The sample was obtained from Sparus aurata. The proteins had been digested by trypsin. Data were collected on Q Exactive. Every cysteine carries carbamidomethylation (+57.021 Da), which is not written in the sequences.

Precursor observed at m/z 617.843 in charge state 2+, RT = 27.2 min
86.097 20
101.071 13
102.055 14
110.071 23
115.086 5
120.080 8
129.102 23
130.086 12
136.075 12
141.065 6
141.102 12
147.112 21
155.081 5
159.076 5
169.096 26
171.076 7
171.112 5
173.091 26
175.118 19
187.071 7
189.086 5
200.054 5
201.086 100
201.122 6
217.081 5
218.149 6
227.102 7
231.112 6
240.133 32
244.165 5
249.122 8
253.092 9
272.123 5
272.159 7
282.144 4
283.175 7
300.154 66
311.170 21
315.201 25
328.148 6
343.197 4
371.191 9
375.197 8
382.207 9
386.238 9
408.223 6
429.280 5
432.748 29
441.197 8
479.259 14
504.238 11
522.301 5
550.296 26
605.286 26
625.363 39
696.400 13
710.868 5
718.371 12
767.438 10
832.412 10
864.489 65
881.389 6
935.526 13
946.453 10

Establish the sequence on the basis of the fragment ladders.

Precursor record: m/z 617.843 | charge 2+ | neutral mass 1233.671 Da.

y series, C-terminal end first, starting from the mass of water plus a proton (19.018):
y1 147.112: +128.094 = K
y2 218.149: +71.037 = A
y3 315.201: +97.052 = P
y4 386.238: +71.037 = A
y? 625.363: +239.125 = residues not identified by this step
y? 696.400: +71.037 = A
y? 767.438: +71.038 = A
y? 864.489: +97.051 = P
y? 935.526: +71.037 = A
Step from the final y ion to the whole peptide (MH+): 299.15 = possibly L/I + W (order not shown)

b ions, from the N-terminus, starting at a proton (1.007):
b2 201.086: +200.079 = possibly A + E (order not shown)
b3 300.154: +99.068 = V
b4 371.191: +71.037 = A

That gives [gap 200.079]VAPAA[gap 239.125]APAK; these steps do not settle the rest.

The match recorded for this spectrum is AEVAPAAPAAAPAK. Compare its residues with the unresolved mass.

AE accounts for the 200.079 gap (calc. 200.080).
PAA accounts for the 239.125 gap (calc. 239.127).
Its calculated mass is 1233.672 Da, and the precursor gives 1233.671.

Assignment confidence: near certain
Peak annotations: 102.06 [immonium E] | 129.10 [y1-H2O] | 130.09 [y1-NH3] | 141.10 [internal AP-CO] | 147.11 [y1] | 169.10 [internal AP] | 171.11 [internal VA] | 173.09 [a2] | 201.09 [b2] | 201.12 [y2-NH3] | 218.15 [y2] | 240.13 [internal APA] | 272.16 [a3] | 282.14 [b3-H2O] | 300.15 [b3] | 311.17 [internal APAA] | 315.20 [y3] | 343.20 [a4] | 371.19 [b4] | 386.24 [y4] | 408.22 [internal PAAPA] | 432.75 [y10^2+] | 479.26 [internal PAAPAA] | 625.36 [y7] | 696.40 [y8] | 767.44 [y9] | 864.49 [y10] | 935.53 [y11]